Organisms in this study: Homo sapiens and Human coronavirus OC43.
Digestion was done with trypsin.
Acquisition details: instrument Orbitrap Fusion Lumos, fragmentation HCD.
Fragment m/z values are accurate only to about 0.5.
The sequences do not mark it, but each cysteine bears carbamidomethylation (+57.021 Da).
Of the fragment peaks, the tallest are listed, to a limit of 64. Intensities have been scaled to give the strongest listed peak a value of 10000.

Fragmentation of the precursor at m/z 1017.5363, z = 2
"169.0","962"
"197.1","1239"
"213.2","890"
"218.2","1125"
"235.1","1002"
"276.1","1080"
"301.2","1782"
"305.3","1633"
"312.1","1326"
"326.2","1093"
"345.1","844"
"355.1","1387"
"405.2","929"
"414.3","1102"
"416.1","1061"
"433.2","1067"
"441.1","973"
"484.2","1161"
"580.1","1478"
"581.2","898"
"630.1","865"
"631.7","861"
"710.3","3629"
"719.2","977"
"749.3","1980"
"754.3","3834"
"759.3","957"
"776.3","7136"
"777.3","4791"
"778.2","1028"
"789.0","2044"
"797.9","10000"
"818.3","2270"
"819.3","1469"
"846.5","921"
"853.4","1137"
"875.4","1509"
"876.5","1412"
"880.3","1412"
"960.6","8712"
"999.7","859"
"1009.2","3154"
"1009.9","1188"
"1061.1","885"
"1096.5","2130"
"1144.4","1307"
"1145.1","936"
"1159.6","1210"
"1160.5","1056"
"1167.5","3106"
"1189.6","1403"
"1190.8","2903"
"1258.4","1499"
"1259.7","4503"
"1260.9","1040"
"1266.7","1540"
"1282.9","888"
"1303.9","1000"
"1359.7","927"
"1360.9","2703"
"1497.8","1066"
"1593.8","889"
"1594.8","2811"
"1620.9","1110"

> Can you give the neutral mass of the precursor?
Subtract 1.00728 from the m/z and multiply the result by 2: 2033.058 Da.

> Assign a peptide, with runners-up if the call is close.
DPVEPHGISQVVPVFQSAK
Reliability: 99%
Runners-up: nothing close

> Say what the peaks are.
776.3 is y7+; 305.3 is y3+; 875.4 is y8+; 1258.4 is b12+; 580.1 is y5+; 1189.6 is y11+; 312.1 is b3+; 1159.6 is b11+; 218.2 is y2+; 433.2 is y4+; 416.1 is y4-NH3+; 1160.5 is b11+ M+1; 441.1 is b4+; 759.3 is y7-NH3+; 1359.7 is y13+; 213.2 is b2+; 1593.8 is y15+

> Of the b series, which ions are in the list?
b2, b3, b4, b11 and b12.

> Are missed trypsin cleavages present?
It has none.

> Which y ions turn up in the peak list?
y2, y3, y4, y5, y7, y8, y11, y13 and y15.